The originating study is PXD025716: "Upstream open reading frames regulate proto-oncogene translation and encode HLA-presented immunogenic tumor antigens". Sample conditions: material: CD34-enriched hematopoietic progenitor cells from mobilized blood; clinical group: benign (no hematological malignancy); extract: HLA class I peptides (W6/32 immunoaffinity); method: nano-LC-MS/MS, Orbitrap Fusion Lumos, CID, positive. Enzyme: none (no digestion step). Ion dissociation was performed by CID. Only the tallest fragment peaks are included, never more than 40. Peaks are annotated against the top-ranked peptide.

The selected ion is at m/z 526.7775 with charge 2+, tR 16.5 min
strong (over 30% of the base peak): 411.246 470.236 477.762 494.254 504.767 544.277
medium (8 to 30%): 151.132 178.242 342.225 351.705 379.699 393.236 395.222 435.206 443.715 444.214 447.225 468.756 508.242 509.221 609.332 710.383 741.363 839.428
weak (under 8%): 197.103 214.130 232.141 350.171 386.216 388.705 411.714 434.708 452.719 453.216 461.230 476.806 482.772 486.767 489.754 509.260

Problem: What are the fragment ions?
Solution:
- 609.332: y5
- 710.383: y6 +T
- 839.428: y7 +E
- 214.130: b2 +GR
- 379.699: b7²⁺
- 461.230: b8²⁺ +Y
- 489.754: y8-NH3²⁺
- 197.103: b2-NH3
- 741.363: b7-NH3
- 452.719: b8-NH3²⁺

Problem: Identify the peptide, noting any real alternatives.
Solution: GRETGTRYL
Confidence: very strong

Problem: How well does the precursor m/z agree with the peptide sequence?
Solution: Referenced to the computed m/z of 526.7778, the error is -0.6 ppm.

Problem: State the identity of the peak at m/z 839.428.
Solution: Ion y7 is the peak at m/z 839.428: the last 7 residues (ETGTRYL), charge 1+.